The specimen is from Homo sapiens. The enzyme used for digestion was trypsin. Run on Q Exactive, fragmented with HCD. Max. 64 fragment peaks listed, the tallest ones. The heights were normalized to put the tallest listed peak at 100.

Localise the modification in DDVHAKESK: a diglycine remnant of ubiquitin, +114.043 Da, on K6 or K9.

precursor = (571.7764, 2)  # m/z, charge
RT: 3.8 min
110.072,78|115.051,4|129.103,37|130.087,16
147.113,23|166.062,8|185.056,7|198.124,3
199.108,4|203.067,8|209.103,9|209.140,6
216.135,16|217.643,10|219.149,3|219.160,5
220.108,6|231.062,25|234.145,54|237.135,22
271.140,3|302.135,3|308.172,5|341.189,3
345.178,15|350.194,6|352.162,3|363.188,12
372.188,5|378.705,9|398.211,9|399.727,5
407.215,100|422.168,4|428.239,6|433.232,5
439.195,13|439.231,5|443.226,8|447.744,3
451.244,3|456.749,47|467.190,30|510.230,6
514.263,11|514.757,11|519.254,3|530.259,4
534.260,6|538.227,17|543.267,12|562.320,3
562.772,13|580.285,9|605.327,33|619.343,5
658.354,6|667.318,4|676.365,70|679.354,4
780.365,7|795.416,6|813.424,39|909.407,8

The fragment evidence, y1 at 147.113, y2 at 234.145 and y3 at 363.188, agrees with K6 but not with K9. The answer is K6, corresponding to DDVHAK[+114.0429]ESK.

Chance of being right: 0.99
Fragment ions:
* 407.215 = y6^2+
* 110.072 = immonium H
* 676.365 = y5
* 234.145 = y2
* 456.749 = y7^2+
* 813.424 = y6
* 129.103 = y1-H2O
* 605.327 = y4
* 467.190 = b4
* 231.062 = b2
* 147.113 = y1
* 237.135 = VH internal
* 538.227 = b5
* 216.135 = y2-H2O
* 130.087 = y1-NH3
* 345.178 = y3-H2O
* 439.195 = a4
* 562.772 = parent-H2O^2+
* 363.188 = y3
* 514.263 = y8^2+
* 209.103 = HA internal
* 580.285 = HAK[+114.0429]E internal
* 398.211 = y6-H2O^2+
* 203.067 = a2
* 909.407 = b7
* 443.226 = AK[+114.0429]E internal
* 780.365 = b6
* 510.230 = a5
* 209.140 = VH-CO internal
* 795.416 = y6-H2O
* 658.354 = y5-H2O
* 372.188 = K[+114.0429]E internal
* 308.172 = VHA internal
* 530.259 = AK[+114.0429]ES internal
* 447.744 = y7-H2O^2+
* 451.244 = HAK[+114.0429] internal
* 302.135 = a3
* 352.162 = DVH internal